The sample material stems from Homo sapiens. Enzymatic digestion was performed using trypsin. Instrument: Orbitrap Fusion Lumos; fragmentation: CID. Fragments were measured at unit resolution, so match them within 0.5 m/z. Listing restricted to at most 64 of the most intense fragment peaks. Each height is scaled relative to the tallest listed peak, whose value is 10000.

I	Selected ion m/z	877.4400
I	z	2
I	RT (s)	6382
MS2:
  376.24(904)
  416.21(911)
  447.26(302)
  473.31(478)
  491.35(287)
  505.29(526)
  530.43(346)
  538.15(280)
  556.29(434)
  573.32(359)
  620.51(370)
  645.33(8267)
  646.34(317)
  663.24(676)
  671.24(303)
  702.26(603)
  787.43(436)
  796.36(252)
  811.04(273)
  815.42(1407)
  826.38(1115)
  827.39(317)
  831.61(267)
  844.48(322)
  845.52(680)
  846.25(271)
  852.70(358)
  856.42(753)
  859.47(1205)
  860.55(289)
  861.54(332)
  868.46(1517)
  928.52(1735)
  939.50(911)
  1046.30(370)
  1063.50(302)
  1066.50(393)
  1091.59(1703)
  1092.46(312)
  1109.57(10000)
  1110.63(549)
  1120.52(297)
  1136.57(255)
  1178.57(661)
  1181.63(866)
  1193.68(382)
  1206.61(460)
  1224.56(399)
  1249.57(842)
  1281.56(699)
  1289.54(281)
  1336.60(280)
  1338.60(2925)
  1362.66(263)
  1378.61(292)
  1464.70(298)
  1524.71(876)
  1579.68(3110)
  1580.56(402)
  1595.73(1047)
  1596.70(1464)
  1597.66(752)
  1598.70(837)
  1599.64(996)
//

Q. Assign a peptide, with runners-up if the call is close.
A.
- [TMT6plex]-WGGDGLLYSASQDR, 99%

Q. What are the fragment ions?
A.
416.21	b1
473.31	b2
505.29	y4
530.43	b3
645.33	b4
663.24	y6
702.26	b5
787.43	a6
815.42	b6
826.38	y7
827.39	y7 M+1
868.46	prec-H2O 2+
928.52	b7
939.50	y8
1091.59	b8
1109.57	y10
1110.63	y10 M+1
1178.57	b9
1206.61	y11-H2O
1224.56	y11
1249.57	b10
1281.56	y12
1336.60	b11
1338.60	y13
1464.70	b12
1579.68	b13
1580.56	b13 M+1

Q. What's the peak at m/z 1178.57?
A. m/z 1178.57 is assigned as b9, that is, the first 9 residues (WGGDGLLYS), charge 1+.

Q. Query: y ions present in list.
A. y4, y6, y7, y8, y10, y11, y12 and y13.